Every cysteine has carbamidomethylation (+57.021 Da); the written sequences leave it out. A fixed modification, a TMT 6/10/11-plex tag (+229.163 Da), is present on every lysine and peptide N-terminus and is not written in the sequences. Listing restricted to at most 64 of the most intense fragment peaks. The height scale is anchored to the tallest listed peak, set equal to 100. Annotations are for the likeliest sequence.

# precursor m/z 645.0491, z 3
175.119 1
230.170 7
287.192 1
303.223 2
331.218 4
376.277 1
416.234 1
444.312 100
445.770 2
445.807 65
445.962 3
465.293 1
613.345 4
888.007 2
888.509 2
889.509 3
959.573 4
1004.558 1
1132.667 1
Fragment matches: 376.277 y1, 1004.558 y7, 416.234 b2, 465.293 b5^2+, 889.509 y6-H2O, 230.170 cleaved tag
Putative peptide: ADGVKPQTNSTK, probability 0.90
Mods: only the fixed ones
Elemental formula: C75[13C]12H148N19[15N]3O26
Error: +0.3 ppm
Protein match: Calcium/calmodulin-dependent protein kinase type II subunit beta (Camk2b, P08413)
Position in protein: 349-360

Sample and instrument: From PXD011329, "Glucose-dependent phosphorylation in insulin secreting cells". Species: Rattus norvegicus. Experimental condition: strain: INS-1E; material: cell lysate; medium: Krebs-Ringer bicarbonate HEPES buffer; multiplexed conditions: high glucose 16.7 mM and low glucose 2.5 mM at 5, 30 and 60 min. Proteolysis was carried out with trypsin. The mass spectrometer was LTQ Orbitrap Elite.